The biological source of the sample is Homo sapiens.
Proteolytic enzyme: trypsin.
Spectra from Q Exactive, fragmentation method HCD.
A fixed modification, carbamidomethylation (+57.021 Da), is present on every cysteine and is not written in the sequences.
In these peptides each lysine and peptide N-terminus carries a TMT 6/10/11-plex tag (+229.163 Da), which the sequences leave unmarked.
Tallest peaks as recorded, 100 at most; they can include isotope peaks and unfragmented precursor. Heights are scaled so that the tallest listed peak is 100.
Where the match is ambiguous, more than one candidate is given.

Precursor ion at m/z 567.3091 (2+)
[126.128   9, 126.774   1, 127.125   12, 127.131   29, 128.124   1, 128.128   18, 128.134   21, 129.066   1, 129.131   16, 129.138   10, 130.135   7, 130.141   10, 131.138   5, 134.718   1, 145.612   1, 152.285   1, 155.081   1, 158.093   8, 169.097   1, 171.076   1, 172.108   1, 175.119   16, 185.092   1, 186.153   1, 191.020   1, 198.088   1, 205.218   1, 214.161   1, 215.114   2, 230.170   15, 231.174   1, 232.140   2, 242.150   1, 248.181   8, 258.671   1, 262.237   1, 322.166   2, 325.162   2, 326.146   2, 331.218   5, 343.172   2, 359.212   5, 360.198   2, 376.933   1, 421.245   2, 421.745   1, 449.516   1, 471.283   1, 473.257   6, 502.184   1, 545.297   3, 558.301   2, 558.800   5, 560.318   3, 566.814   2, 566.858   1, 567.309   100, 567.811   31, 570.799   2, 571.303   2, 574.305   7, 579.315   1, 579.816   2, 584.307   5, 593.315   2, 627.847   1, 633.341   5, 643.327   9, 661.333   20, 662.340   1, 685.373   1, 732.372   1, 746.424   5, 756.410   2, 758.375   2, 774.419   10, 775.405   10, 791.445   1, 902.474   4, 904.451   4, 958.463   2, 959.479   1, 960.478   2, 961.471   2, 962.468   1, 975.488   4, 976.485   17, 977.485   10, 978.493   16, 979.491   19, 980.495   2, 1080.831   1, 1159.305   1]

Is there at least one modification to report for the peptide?
No modifications to list.

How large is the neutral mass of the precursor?
From (m/z − 1.00728) × 2 we get 1132.604 Da.

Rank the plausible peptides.
ENTSIQGR [0.99]

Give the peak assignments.
m/z 126.128: reporter
m/z 127.125: reporter
m/z 127.131: reporter
m/z 128.124: reporter
m/z 128.128: reporter
m/z 128.134: reporter
m/z 129.131: reporter
m/z 129.138: reporter
m/z 130.135: reporter
m/z 130.141: reporter
m/z 131.138: reporter
m/z 158.093: y1-NH3+
m/z 175.119: y1+
m/z 215.114: y2-NH3+
m/z 230.170: intact tag
m/z 231.174: intact tag isotope
m/z 232.140: y2+
m/z 242.150: IQ internal
m/z 331.218: a1+
m/z 343.172: y3-NH3+
m/z 359.212: b1+
m/z 360.198: y3+
m/z 473.257: b2+
m/z 558.301: precursor-H2O++
m/z 558.800: precursor-NH3++
m/z 560.318: y5+
m/z 567.309: precursor++
m/z 567.811: precursor++ isotope
m/z 574.305: b3+
m/z 633.341: a4+
m/z 643.327: b4-H2O+
m/z 661.333: b4+
m/z 662.340: b4+ isotope
m/z 746.424: a5+
m/z 756.410: b5-H2O+
m/z 758.375: y7-NH3+
m/z 774.419: b5+
m/z 775.405: y7+
m/z 902.474: b6+

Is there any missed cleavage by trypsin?
The peptide contains none.

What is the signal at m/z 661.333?
m/z 661.333 is identified as b4+, representing the first 4 residues (ENTS), charge 1+.

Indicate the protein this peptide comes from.
S phase cyclin A-associated protein in the endoplasmic reticulum (SCAPER, Q9BY12), residues 822 to 829.